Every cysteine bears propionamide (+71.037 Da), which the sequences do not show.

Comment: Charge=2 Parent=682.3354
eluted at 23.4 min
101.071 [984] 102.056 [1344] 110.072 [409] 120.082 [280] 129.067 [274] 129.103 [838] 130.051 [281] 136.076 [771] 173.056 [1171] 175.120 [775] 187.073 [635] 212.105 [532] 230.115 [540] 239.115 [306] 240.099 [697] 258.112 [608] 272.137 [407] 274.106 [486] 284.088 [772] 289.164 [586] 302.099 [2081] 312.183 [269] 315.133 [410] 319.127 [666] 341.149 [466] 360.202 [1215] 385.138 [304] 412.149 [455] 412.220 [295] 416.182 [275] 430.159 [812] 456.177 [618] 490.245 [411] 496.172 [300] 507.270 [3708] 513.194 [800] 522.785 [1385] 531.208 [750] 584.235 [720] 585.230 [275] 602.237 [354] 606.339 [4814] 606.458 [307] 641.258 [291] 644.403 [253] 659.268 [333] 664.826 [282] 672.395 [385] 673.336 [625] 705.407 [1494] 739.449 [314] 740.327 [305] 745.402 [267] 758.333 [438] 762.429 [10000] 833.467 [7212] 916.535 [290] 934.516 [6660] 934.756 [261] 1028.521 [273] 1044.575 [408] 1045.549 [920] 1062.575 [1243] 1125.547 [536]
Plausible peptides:
1. DGEQTAGVVFANR 99%
Elemental formula: C57H90N18O21
Precursor error: +2.5 ppm
Share of listed intensity explained: 86%
Cleavages seen: 11 of 12
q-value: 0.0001
Residues whose order the peaks leave open: D1-G2
Peak assignments:
101.071 [984] [Imm-Q] 102.056 [1344] [Imm-E] 110.072 [409] [none] 120.082 [280] [Imm-F] 129.067 [274] [internal-AG] 129.103 [838] [none] 130.051 [281] [none] 136.076 [771] [none] 173.056 [1171] [b2] 175.120 [775] [y1] 187.073 [635] [internal-GE] 212.105 [532] [internal-QT-H2O] 230.115 [540] [internal-QT] 239.115 [306] [none] 240.099 [697] [internal-EQ-H2O] 258.112 [608] [internal-EQ] 272.137 [407] [y2-NH3] 274.106 [486] [a3] 284.088 [772] [b3-H2O] 289.164 [586] [y2] 302.099 [2081] [b3] 312.183 [269] [none] 315.133 [410] [internal-GEQ] 319.127 [666] [none] 341.149 [466] [none] 360.202 [1215] [y3] 385.138 [304] [none] 412.149 [455] [b4-H2O] 412.220 [295] [none] 416.182 [275] [internal-GEQT] 430.159 [812] [b4] 456.177 [618] [none] 490.245 [411] [y4-NH3] 496.172 [300] [none] 507.270 [3708] [y4] 513.194 [800] [b5-H2O] 522.785 [1385] [y10-H2O²⁺] 531.208 [750] [b5] 584.235 [720] [b6-H2O] 585.230 [275] [none] 602.237 [354] [none] 606.339 [4814] [y5] 606.458 [307] [none] 641.258 [291] [b7-H2O] 644.403 [253] [none] 659.268 [333] [b7] 664.826 [282] [none] 672.395 [385] [none] 673.336 [625] [p-H2O²⁺] 705.407 [1494] [y6] 739.449 [314] [none] 740.327 [305] [b8-H2O] 745.402 [267] [y7-NH3] 758.333 [438] [b8] 762.429 [10000] [y7] 833.467 [7212] [y8] 916.535 [290] [none] 934.516 [6660] [y9] 934.756 [261] [none] 1028.521 [273] [none] 1044.575 [408] [none] 1045.549 [920] [y10-NH3] 1062.575 [1243] [y10] 1125.547 [536] [none]

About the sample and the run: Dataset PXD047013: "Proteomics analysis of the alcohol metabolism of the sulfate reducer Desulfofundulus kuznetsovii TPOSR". Taxonomy: Desulfofundulus sp. TPOSR. Sample details: strain: TPOSR (DSM 110707); genome: GCF_011393055.1; material: cells; treatment: lactate (20 mM) as electron donor; time: mid-exponential phase. For digestion, trypsin was used. The measurements used Orbitrap Exploris 480 as the mass spectrometer and HCD for fragmentation.